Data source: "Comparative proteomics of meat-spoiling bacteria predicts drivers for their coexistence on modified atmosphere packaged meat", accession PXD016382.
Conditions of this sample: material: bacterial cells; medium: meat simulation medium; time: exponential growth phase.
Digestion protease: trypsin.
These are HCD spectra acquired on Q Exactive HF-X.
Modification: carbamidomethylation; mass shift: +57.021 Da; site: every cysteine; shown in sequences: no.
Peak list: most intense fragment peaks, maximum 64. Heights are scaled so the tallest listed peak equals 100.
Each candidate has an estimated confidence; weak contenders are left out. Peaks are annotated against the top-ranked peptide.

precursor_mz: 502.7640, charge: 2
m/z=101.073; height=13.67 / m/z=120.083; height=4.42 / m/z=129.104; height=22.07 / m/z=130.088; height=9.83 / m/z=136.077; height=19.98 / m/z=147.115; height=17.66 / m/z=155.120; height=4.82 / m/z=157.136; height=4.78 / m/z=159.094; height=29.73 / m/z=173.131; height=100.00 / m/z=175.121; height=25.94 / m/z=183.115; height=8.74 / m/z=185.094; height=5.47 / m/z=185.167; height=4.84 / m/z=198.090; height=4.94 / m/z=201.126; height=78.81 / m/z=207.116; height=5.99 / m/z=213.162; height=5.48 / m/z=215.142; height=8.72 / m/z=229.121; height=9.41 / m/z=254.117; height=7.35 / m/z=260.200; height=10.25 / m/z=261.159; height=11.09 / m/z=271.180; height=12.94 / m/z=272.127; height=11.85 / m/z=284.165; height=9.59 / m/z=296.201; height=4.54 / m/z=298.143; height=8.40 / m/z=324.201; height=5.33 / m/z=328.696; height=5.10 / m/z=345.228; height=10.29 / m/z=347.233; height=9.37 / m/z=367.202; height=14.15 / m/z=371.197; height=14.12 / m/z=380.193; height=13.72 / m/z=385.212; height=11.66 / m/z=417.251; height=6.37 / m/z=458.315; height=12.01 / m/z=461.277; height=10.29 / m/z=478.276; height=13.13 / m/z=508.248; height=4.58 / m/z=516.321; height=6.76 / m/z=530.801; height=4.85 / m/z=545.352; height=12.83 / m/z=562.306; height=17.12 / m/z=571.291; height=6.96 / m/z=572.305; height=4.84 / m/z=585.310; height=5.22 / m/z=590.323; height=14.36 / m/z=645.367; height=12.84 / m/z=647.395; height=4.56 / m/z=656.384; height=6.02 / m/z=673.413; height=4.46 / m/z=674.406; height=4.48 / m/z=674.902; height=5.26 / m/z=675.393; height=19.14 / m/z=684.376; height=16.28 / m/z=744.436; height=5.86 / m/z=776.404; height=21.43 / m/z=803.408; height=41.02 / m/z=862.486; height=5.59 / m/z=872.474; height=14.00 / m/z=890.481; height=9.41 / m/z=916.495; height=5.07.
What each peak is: 147.115 -> y1; 261.159 -> y2; 461.277 -> y4; 590.323 -> y5; 776.404 -> y6; 229.121 -> b2; 129.104 -> y1-H2O; 130.088 -> y1-NH3; 380.193 -> y6-NH3 2+; 201.126 -> a2; 159.094 -> Imm-W
Call: DLWESINK
ID confidence: 99%
Next best: none found
PTMs: none
Molecular formula: C45H69N11O15
Precursor mass error: +15.9 ppm
Intensity explained: 28%
Cleavages seen: 5 of 7
Organism: Carnobacterium maltaromaticum
Neutral mass: 1003.513 Da